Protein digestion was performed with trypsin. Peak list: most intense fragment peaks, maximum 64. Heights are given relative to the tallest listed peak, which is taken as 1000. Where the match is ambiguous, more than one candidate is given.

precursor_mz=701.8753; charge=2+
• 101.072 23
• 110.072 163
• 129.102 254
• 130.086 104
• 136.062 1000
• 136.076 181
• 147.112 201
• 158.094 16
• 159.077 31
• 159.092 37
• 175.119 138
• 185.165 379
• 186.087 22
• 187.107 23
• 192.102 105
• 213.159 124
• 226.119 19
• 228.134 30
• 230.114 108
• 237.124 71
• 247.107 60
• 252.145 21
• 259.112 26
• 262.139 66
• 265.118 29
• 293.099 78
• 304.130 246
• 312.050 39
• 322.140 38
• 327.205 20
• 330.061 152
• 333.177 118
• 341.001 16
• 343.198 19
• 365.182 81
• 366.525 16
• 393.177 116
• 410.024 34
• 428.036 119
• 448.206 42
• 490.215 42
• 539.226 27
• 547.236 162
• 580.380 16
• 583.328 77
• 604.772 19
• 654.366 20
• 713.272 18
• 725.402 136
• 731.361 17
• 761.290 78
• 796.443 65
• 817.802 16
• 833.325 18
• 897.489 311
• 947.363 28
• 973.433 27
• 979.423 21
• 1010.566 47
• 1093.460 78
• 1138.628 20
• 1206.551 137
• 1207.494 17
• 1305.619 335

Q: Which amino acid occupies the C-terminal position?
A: Arginine, symbol R.

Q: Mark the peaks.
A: 175.119 = y1 +R, 583.328 = y5, 654.366 = y6 +A, 725.402 = y7 +A, 796.443 = y8 +A, 897.489 = y9 +T, 1010.566 = y10 +I, 1138.628 = y12 +GA, 265.118 = b2 +YT, 322.140 = b3 +G, 393.177 = b4 +A, 158.094 = y1-NH3, 247.107 = b2-H2O, 304.130 = b3-H2O, 731.361 = b8-H2O, 237.124 = a2, 365.182 = a4, 230.114 = internal TGA, 343.198 = internal TGAI, 110.072 = immonium H, 136.076 = immonium Y

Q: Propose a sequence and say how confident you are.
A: YTGAITAAAGTIHR [high, 99%]